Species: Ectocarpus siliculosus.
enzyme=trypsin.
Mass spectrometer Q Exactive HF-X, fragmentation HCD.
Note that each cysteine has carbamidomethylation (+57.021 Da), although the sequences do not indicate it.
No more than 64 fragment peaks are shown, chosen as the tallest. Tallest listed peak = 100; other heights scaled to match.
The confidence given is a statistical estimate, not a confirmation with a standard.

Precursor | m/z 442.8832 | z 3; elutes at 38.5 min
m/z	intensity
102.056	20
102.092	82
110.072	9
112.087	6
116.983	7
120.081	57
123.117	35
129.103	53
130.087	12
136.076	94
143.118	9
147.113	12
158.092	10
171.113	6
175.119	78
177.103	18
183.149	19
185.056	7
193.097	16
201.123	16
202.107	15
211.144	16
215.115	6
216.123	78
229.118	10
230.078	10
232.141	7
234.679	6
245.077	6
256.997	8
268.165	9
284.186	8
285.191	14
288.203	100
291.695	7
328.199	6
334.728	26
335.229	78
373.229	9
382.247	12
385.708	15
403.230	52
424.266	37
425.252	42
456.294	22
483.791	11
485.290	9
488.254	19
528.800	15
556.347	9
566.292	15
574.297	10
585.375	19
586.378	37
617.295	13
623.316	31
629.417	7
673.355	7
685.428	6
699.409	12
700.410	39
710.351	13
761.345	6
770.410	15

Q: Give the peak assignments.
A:
175.12 y1
288.20 y2
403.23 y3
566.29 y4
623.32 y5
710.35 y6
373.23 b3
488.25 b4
617.30 b5
761.35 b7
158.09 y1-NH3
102.06 imm E
112.09 imm R-NH3
136.08 imm Y

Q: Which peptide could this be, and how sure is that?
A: KMIDESGYDIR
ID confidence: secure
Also possible: none found